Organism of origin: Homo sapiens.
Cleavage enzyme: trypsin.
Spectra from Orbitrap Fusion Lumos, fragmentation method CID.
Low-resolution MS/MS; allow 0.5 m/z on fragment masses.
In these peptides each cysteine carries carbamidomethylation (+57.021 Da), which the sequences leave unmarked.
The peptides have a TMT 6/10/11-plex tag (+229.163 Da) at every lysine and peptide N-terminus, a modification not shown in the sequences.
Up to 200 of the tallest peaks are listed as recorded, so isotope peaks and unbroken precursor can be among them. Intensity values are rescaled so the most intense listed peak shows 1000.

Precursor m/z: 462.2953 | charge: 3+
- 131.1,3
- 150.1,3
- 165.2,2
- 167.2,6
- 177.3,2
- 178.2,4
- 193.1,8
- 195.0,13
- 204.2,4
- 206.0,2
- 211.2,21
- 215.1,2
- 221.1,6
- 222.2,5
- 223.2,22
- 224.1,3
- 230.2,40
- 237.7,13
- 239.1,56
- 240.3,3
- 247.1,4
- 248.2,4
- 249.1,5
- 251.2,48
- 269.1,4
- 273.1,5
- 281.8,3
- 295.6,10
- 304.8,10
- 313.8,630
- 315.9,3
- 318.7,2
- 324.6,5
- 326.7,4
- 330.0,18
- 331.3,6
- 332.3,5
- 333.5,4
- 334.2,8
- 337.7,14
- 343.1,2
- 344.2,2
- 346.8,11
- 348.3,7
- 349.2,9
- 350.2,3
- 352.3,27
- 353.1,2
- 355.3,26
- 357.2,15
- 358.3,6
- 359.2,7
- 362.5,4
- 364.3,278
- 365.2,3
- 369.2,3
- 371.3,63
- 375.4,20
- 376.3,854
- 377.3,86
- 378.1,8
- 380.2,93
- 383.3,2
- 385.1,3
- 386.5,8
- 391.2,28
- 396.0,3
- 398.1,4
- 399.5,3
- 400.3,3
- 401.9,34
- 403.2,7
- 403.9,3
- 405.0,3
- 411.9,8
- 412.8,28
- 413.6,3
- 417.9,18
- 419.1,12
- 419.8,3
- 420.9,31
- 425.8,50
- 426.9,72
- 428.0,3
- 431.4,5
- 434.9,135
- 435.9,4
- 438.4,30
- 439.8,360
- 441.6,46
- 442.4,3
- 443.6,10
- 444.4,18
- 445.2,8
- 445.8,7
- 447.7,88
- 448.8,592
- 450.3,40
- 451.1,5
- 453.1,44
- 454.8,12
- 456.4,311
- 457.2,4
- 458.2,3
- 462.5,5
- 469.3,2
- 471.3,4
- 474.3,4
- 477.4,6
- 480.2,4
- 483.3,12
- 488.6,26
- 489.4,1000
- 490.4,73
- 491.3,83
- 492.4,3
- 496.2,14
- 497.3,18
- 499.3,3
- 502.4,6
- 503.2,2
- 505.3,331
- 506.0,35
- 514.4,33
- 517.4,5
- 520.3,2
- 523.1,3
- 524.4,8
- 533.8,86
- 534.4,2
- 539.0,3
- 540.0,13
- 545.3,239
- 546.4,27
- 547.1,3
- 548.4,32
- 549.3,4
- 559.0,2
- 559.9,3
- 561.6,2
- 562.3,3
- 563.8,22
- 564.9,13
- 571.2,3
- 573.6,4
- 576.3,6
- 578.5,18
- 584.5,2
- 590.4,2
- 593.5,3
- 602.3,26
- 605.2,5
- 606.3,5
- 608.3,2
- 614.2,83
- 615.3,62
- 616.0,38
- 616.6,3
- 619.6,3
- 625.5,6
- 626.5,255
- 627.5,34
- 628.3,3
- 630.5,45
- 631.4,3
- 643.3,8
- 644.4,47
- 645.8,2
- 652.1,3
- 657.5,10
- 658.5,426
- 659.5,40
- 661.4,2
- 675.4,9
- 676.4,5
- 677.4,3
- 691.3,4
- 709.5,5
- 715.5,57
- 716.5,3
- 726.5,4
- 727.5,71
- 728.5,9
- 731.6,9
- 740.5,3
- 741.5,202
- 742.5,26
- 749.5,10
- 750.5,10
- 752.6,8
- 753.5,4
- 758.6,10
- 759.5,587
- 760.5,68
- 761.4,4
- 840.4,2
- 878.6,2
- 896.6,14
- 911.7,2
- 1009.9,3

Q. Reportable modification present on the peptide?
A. None.

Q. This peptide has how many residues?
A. 8 residues in total.

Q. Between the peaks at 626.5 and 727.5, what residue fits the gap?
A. A difference of 101.0 is observed; it matches threonine (T), residue mass 101.0.

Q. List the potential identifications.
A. FPAITHLK
Chance of being right: 0.99
Close rivals: n/a

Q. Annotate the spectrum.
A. y3++ at 313.8; y4-H2O++ at 355.3; y4++ at 364.3; b5-H2O++ at 371.3; y1 at 376.3; b5++ at 380.2; y5++ at 420.9; b6-H2O++ at 439.8; y6-NH3++ or y6-H2O++ at 447.7; b6++ at 448.8; y2 at 489.4; y2 13C at 490.4; b7++ or y7++ at 505.3; b3 at 545.3; b3 13C at 546.4; y3 at 626.5; y3 13C at 627.5; b4 at 658.5; b4 13C at 659.5; y4 at 727.5; y4 13C at 728.5; b5-H2O at 741.5; b5-H2O 13C at 742.5; b5 at 759.5; b5 13C at 760.5

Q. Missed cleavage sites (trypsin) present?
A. The peptide contains none.

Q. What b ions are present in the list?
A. b3, b4, b5 and b6.